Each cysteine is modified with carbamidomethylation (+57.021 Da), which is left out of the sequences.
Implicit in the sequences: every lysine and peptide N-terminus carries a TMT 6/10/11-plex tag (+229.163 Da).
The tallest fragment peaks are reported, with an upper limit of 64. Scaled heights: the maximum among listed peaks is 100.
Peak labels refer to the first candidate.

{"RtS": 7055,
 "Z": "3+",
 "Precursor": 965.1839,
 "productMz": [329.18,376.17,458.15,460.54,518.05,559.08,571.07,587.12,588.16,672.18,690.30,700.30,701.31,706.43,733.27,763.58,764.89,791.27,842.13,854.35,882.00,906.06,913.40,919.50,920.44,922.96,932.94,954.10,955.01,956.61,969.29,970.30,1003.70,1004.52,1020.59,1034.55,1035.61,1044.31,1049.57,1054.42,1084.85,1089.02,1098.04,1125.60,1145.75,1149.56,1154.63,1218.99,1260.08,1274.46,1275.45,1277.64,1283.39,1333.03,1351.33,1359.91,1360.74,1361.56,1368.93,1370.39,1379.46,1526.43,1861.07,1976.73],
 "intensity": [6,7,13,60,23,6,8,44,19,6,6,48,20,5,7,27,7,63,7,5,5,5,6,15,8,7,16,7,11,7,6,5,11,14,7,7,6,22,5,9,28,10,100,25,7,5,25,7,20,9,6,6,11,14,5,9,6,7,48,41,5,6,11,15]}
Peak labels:
* 1098.04 = y16++
* 460.54 = y4++
* 700.30 = b4+
* 587.12 = b3+
* 763.58 = y9++
* 518.05 = y5++
* 1260.08 = b19++
* 701.31 = b4+ isotope
* 588.16 = b3+ isotope
* 919.50 = y4+
* 458.15 = b2+
* 1283.39 = y19++
* 1089.02 = y16-NH3++ or y16-H2O++
* 1274.46 = y19-NH3++ or y19-H2O++
* 920.44 = y4+ isotope
* 1218.99 = y18++
* 1034.55 = y5+
* 954.10 = y13-H2O++
* 376.17 = y1+
* 1361.56 = y8-NH3+
* 1020.59 = y14++
* 329.18 = b1+
* 1277.64 = y7+
* 690.30 = y8++
* 969.29 = b7+
* 1149.56 = y6+
* 906.06 = y12++
* 854.35 = b6+
Suggested sequence: VEELPGDNGVEFTQDDSVKK
Reliability: almost certain
Theoretical neutral mass: 2892.5325 Da; Backbone bonds with an ion: 14 of 19; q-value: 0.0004; Order not shown by the fragments: P5-G6, G9-E11, S17-K19

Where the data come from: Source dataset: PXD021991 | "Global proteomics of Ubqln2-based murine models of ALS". Species listed for the study: Homo sapiens and Mus musculus. Cleavage enzyme: trypsin. Note that fragmentation was by CID. MS2 resolution: low (0.5 m/z tolerance).